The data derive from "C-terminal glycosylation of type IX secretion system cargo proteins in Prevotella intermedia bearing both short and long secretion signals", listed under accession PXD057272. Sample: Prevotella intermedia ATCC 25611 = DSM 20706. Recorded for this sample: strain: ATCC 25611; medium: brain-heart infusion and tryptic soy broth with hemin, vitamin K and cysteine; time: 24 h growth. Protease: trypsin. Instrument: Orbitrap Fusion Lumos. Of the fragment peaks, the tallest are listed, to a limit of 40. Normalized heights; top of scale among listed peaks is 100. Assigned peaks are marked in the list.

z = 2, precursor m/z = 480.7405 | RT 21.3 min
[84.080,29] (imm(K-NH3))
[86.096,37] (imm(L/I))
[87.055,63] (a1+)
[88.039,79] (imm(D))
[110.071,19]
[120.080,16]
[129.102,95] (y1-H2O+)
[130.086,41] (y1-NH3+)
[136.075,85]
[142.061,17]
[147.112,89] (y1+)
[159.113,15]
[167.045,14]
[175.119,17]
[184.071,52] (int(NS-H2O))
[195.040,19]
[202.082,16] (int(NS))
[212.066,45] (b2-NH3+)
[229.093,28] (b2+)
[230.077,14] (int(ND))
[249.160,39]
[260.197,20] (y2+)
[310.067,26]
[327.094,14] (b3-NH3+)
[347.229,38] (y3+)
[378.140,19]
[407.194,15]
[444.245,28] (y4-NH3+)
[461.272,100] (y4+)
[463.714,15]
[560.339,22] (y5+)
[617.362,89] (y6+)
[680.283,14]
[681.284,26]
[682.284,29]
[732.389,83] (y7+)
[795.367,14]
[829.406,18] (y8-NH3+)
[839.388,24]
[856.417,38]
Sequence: NNDGVNSLK
Estimated probability: 99%
Close rivals: nothing close
Modified residues: none; Chemical formula: C38H65N13O16; Theoretical neutral mass: 959.4672 Da; Precursor mass error: -0.8 ppm; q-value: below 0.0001; Taxon: Prevotella intermedia; Precursor neutral mass: 959.466 Da; Stretches of unproven order: none